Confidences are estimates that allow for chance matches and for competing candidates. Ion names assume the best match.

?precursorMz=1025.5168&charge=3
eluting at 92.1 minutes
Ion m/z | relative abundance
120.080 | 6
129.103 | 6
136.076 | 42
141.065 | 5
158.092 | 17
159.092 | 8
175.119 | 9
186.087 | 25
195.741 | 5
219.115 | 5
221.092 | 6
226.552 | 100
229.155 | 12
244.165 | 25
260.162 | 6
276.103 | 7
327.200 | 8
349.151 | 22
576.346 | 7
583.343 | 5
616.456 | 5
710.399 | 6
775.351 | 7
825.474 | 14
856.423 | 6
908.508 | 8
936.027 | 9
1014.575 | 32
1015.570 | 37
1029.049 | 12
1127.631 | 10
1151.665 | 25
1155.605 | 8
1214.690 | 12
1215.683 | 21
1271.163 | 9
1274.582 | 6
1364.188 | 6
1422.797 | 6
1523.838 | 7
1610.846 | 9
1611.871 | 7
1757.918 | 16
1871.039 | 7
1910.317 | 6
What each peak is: 244.165 y2+ +PK; 825.474 y7+; 1151.665 y10+ +PTK; 576.346 y10++; 1422.797 y13+ +GDV; 1523.838 y14+ +T; 1610.846 y15+ +S; 1757.918 y16+ +F; 1871.039 y17+ +I; 936.027 y17++; 1029.049 y18++ +W; 1155.605 y21++ +GPV; 186.087 b2+ +NA; 349.151 b3+ +Y; 129.103 y1-H2O+; 710.399 y6-H2O+; 158.092 a2+; 221.092 int. YG; 327.200 int. PTK; 120.080 imm(F); 136.076 imm(Y); 159.092 imm(W)
Proposed peptide: NAYGETEGPVWIFSTGDVPTKPELIEPK (probable)
Modified residues: none | Elemental formula: C141H212N32O45 | Theoretical neutral mass: 3073.5284 Da | Precursor error: +0.0 ppm | Explained intensity: 47% | Backbone bonds with an ion: 12 of 27 | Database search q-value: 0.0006 | Source protein: Fibronectin type-III domain-containing protein (CBS1_06750, A0ABX5QSF4) | Residues: 358-385 | Organism: Fervidobacterium changbaicum | Order taken from the database: N1-A2, G4-E7, G8-V10, G16-V18, P19-K21, P22-E26, P27-K28

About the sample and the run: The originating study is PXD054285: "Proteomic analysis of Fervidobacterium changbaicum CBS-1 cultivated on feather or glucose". organism=Fervidobacterium changbaicum. Recorded for this sample: strain: CBS-1; genome: CP026721. Protease: trypsin. Run on Orbitrap Exploris 480.